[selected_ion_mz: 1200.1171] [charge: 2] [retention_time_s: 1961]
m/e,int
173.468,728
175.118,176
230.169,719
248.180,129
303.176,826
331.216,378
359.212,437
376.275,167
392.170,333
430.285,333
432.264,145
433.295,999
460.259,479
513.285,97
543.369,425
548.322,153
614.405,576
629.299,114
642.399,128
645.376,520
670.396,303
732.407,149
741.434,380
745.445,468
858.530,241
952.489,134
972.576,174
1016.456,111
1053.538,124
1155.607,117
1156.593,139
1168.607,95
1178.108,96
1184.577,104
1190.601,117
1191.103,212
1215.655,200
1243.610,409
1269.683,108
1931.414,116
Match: [TMT6plex]-TVLAMLNQDMTGYSPN[Deamidated]GK[TMT6plex] (confidence 99%)
Calculated mass: 2398.2278 Da
Error: -3.4 ppm
Explained intensity: 52%
Order not fixed by the main ion series: Q8-D9, G12-Y13
Assignments: cleaved tag = 230.169; b1+ = 331.216; y1+ = 376.275; b2+ = 430.285; y2+ = 433.295; b3+ = 543.369; y3+ = 548.322; b4+ = 614.405; y4+ = 645.376; y5+ = 732.407; b5+ = 745.445; b6+ = 858.530; y7+ = 952.489; b7+ = 972.576; y8+ = 1053.538; y9+ = 1184.577; parent-H2O++ = 1191.103; b9+ = 1215.655

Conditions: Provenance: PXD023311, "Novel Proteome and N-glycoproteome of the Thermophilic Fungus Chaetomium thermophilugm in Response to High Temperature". Sample from Thermochaetoides thermophila. Sample details: strain: CGMCC 3.17990; material: mycelium; medium: CCM medium; time: 3 days growth; temperature: 30, 50 and 55 °C mixed in one TMT set; fraction: 12. Protease used: trypsin. Acquired on Q Exactive Plus with HCD.